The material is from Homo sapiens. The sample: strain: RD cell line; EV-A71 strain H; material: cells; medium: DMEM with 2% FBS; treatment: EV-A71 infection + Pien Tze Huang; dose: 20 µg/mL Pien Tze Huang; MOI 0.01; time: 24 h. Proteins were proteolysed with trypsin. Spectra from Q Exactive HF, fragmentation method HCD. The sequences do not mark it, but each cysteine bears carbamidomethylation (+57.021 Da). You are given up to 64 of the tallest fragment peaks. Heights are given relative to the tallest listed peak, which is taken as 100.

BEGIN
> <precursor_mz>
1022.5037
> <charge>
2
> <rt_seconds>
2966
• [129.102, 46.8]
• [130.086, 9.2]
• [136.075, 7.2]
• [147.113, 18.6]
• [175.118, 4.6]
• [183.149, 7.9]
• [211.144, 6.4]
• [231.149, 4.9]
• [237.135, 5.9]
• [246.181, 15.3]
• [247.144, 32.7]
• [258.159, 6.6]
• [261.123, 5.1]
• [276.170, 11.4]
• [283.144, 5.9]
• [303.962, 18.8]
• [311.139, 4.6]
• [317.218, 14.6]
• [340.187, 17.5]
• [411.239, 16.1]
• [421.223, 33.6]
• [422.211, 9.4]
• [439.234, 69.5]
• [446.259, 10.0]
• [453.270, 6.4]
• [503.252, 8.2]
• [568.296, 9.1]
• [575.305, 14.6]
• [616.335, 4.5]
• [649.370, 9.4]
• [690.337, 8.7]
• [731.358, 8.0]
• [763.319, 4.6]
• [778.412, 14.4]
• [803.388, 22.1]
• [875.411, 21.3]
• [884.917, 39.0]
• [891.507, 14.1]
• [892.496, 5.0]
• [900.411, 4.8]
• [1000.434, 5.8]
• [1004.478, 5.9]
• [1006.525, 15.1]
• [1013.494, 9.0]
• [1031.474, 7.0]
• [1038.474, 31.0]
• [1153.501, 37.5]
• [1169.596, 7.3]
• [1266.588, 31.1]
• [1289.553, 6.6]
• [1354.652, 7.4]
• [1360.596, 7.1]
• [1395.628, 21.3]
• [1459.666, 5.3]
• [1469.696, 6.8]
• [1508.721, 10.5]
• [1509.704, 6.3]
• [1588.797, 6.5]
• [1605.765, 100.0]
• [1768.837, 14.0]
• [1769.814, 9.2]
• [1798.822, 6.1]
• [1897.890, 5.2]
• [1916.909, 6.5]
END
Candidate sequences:
  KFYPLEIDYGQDEEAVK 99%
Theoretical neutral mass: 2042.9837 Da
Precursor mass error: +4.5 ppm
Share of listed intensity explained: 84%
Protein: Poly [ADP-ribose] polymerase 1 (PARP1, P09874)
Species: Homo sapiens
Stretches of unproven order: K1-F2, G10-Q11
Assigned peaks:
y1-H2O	129.102
y1-NH3	130.086
immonium Y	136.075
y1	147.113
PL-CO internal	183.149
PL internal	211.144
y2	246.181
b2-H2O	258.159
YP internal	261.123
b2	276.170
FY-CO internal	283.144
FY internal	311.139
y3	317.218
PLE internal	340.187
a3	411.239
b3-H2O	421.223
b3-NH3	422.211
b3	439.234
y4	446.259
PLEI internal	453.270
YPLE internal	503.252
PLEID internal	568.296
y5	575.305
b5	649.370
y6	690.337
PLEIDY internal	731.358
b6	778.412
y14 2+	803.388
y8	875.411
y15 2+	884.917
b7	891.507
b8	1006.525
prec-H2O 2+	1013.494
y9	1038.474
y10	1153.501
b9	1169.596
y11	1266.588
b11	1354.652
y12	1395.628
b12	1469.696
y13	1508.721
y14	1605.765
y15	1768.837
b15	1798.822
b16	1897.890